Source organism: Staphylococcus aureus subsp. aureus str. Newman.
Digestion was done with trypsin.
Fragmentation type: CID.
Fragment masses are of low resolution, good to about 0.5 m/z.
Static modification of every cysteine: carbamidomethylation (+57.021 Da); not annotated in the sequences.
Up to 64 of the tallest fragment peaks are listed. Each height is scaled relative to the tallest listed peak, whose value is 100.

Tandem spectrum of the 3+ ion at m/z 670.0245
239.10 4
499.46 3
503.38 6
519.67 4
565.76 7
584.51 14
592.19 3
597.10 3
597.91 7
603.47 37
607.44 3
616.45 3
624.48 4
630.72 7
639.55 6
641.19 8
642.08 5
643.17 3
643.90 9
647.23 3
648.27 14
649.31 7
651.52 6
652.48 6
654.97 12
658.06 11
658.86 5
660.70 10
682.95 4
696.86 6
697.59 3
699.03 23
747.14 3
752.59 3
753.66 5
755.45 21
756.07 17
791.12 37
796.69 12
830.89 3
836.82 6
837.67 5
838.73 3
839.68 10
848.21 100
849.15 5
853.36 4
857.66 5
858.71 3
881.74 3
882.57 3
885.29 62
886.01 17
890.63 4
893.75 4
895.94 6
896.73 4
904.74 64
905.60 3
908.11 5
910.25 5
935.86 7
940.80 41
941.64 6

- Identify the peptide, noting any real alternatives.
  SLINAINDEREHLSQIR
Confidence: firm

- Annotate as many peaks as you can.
  848.21 (y14++) | 904.74 (y15++) | 791.12 (y13++) | 603.47 (y15+++) | 699.03 (y11++) | 755.45 (y12++) | 584.51 (y9++) | 796.69 (b14++) | 641.19 (y16+++) | 503.38 (y4) | 696.86 (b12++) | 882.57 (y7) | 616.45 (y5)

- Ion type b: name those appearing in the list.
  b12 and b14.

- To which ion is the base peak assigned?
  The ion observed at m/z 848.21 is y14++. It represents the last 14 residues (NAINDEREHLSQIR), charge 2+.

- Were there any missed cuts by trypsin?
  Missed cleavages: 1; C-terminal to R10.